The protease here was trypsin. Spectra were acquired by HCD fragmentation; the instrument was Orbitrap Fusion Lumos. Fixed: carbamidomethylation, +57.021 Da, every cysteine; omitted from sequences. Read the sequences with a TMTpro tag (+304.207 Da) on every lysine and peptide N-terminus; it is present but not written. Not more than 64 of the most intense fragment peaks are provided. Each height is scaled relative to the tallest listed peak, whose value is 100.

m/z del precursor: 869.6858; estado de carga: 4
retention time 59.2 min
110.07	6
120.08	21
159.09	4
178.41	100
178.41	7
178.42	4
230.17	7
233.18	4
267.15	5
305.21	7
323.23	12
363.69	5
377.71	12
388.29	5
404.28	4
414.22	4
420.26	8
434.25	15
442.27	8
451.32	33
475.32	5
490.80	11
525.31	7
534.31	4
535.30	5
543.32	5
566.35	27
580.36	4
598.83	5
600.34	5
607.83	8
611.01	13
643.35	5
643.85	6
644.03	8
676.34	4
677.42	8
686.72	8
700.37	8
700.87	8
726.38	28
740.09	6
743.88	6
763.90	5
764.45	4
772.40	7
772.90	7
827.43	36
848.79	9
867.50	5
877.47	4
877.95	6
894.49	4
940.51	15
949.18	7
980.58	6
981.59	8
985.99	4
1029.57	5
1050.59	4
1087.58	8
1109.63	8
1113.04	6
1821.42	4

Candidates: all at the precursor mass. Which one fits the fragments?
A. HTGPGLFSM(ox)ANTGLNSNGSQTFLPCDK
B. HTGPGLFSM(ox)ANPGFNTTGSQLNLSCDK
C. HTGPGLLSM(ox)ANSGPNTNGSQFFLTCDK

HTGPGLLSM(ox)ANSGPNTNGSQFFLTCDK, choice C. In terms of matched b and y ions, the counts are 11 for A, 11 for B and 23 for C.

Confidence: 99%
Assigned peaks: 110.07 is imm. H; 120.08 is imm. F; 305.21 is whole tag; 363.69 is y3++; 377.71 is b5++; 414.22 is y4++; 434.25 is b6++; 442.27 is b1; 451.32 is y1; 490.80 is b7++; 525.31 is b2-H2O; 534.31 is b8++; 543.32 is b2; 566.35 is y2; 598.83 is b9-H2O++; 600.34 is b3; 607.83 is b9++; 643.35 is b10++; 643.85 is b10++ M+1; 700.37 is b11++; 700.87 is b11++ M+1; 726.38 is y3; 743.88 is b12++; 772.40 is b13++; 772.90 is b13++ M+1; 827.43 is y4; 867.50 is b6; 877.95 is b15++; 940.51 is y5; 980.58 is b7; 1087.58 is y6; 1113.04 is b20-NH3++